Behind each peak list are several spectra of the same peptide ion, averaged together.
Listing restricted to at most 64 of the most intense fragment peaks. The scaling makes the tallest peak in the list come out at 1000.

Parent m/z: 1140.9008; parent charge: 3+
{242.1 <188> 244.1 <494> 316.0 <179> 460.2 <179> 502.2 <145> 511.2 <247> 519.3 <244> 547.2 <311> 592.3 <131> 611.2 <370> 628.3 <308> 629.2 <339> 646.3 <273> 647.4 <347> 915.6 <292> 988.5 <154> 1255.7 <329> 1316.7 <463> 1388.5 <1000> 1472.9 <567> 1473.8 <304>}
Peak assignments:
244.1  y2 +PK
519.3  y4 +FK
647.4  y5 +Q
988.5  y8 +DLI
1316.7  y11 +LQS
1472.9  y13 +GV
611.2  y17^3+
1388.5  y25^2+
460.2  b4
547.2  b5 +S
646.3  b6 +V
502.2  y4-NH3
628.3  b6-H2O
629.2  b6-NH3 or y5-H2O
1473.8  y13 isotope
Suggested sequence: TEDNSVYSADYVM[Oxidation]VSASLGVLQSDLIQFKPK, 90%
Mods: oxidation on M13
Formula: C151H238N36O52S
Theoretical neutral mass: 3419.6807 Da
Share of listed intensity explained: 80%
Bonds covered: 10 of 30

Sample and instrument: The sample is from Zea mays. Frag. method: HCD. MS2 resolution: low (0.5 m/z tolerance).